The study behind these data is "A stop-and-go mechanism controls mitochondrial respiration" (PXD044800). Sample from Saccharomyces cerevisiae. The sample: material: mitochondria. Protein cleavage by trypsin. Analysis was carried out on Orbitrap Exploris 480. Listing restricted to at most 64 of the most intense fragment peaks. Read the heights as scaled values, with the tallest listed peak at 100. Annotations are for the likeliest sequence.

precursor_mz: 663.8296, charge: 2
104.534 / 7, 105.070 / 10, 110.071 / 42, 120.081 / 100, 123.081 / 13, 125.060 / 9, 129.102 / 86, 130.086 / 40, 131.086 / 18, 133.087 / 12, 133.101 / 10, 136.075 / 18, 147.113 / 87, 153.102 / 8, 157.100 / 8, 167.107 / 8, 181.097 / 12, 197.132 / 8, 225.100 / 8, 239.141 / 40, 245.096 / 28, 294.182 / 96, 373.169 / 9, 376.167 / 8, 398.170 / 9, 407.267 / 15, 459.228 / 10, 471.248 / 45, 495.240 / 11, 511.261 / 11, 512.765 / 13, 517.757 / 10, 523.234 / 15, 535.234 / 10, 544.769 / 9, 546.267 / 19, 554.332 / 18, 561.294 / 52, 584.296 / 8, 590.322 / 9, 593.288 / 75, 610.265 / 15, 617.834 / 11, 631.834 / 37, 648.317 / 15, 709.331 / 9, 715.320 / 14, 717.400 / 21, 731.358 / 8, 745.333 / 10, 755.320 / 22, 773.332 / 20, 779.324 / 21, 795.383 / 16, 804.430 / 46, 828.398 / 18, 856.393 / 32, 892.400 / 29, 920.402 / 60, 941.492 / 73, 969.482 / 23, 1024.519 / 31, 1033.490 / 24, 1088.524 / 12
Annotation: 120.081: Imm-F; 294.182: y(2); 147.113: y(1); 129.102: y(1)-H2O; 593.288: y(9)++; 941.492: y(7); 920.402: b(7); 561.294: y(9)-CH4SO++; 804.430: y(6); 471.248: y(7)++; 110.071: Imm-H; 239.141: b(2); 130.086: y(1)-NH3; 631.834: p-CH4SO++; 892.400: a(7); 245.096: int PM[Oxidation]; 1033.490: b(8); 969.482: b(8)-CH4SO; 755.320: b(6)-H2O; 717.400: y(5); 779.324: int PM[Oxidation]HSYF; 773.332: b(6); 546.267: b(5)-CH4SO; 554.332: y(4); 136.075: Imm-Y; 610.265: b(5); 407.267: y(3); 523.234: b(4); 512.765: y(8)-CH4SO++; 1088.524: y(8); 495.240: a(4); 535.234: int HSYF; 745.333: a(6); 544.769: y(8)++; 398.170: int SYF; 709.331: b(6)-CH4SO; 225.100: int HS; 584.296: y(9)-H2O++
Matches:
1. [Formyl]-IPM[Oxidation]HSYFIFK, probability 0.80